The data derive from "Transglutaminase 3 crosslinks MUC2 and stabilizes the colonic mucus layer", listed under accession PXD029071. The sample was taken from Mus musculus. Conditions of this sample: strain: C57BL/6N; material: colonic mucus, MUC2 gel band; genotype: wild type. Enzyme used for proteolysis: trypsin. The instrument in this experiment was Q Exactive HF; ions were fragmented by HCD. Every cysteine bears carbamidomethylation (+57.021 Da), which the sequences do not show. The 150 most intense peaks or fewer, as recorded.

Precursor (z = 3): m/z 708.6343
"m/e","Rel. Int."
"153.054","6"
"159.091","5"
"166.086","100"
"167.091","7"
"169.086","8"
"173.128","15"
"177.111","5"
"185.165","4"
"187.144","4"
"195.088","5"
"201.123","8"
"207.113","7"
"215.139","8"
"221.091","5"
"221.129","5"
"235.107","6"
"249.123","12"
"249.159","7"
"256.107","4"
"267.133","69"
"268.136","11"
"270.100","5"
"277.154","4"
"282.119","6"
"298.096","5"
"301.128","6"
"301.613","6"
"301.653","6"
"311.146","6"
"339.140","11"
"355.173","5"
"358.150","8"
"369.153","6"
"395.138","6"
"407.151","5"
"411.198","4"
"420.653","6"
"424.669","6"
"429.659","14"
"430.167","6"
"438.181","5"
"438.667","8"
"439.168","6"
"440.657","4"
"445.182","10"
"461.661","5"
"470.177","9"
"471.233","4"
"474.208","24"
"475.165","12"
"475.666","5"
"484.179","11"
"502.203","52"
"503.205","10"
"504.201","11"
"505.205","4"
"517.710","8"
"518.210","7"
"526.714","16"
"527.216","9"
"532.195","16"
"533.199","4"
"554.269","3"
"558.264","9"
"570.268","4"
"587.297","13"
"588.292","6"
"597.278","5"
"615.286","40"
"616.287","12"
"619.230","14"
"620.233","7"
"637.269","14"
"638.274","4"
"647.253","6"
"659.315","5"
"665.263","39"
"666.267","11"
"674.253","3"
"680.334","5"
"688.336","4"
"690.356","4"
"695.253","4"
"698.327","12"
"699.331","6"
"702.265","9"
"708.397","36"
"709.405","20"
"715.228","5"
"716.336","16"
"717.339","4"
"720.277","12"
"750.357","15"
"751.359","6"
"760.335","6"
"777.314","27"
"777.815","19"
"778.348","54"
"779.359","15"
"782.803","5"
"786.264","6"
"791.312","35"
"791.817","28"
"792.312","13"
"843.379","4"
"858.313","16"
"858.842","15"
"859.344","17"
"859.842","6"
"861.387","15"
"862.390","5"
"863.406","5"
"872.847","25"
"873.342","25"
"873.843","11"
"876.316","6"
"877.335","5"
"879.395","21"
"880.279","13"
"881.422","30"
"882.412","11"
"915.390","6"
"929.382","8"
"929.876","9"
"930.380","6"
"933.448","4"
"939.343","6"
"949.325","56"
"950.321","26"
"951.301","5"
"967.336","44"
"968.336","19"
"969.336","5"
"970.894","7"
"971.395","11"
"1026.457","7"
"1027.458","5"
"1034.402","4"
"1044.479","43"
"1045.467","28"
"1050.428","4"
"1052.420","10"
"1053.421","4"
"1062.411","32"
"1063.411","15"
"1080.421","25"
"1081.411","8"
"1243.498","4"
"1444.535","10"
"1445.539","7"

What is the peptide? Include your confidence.
YACHSTCSIYGSGHYITF - 0.99

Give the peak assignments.
166.086: y1
167.091: internal GH-CO
173.128: internal SI-CO
187.144: internal IT-CO
195.088: internal GH
201.123: internal SI
207.113: a2
215.139: internal IT
221.091: internal YG
235.107: b2
249.123: y2-H2O
249.159: internal IY-CO
267.133: y2
268.136: y2 iso1
270.100: internal CH-CO
277.154: internal IY
282.119: internal SGH
298.096: internal CH
301.128: internal HY
339.140: internal GSGH
358.150: internal GHY
395.138: b3
440.657: b7²⁺
445.182: internal SGHY
471.233: internal GHYI
475.165: b8-H2O²⁺
475.666: b8-H2O²⁺ iso1
484.179: b8²⁺
504.201: a4
505.205: a4 iso1
532.195: b4
533.199: b4 iso1
619.230: b5
620.233: b5 iso1
680.334: y5
702.265: b6-H2O
720.277: b6
791.312: b14²⁺
791.817: b14²⁺ iso1
792.312: b14²⁺ iso2
863.406: y8-H2O
872.847: b15²⁺
873.342: b15²⁺ iso1
873.843: b15²⁺ iso2
881.422: y8
929.382: b16²⁺
929.876: b16²⁺ iso1
930.380: b16²⁺ iso2
939.343: a8
949.325: b8-H2O
950.321: b8-H2O iso1
967.336: b8
968.336: b8 iso1
969.336: b8 iso2
970.894: b17-H2O²⁺
971.395: b17-H2O²⁺ iso1
1026.457: y9-H2O
1027.458: y9-H2O iso1
1044.479: y9
1052.420: a9
1053.421: a9 iso1
1062.411: b9-H2O
1063.411: b9-H2O iso1
1080.421: b9
1243.498: b10
1444.535: b13
1445.539: b13 iso1

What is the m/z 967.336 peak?
The signal at m/z 967.336 corresponds to b8, namely the first 8 residues (YACHSTCS), charge 1+.

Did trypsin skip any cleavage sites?
There are none.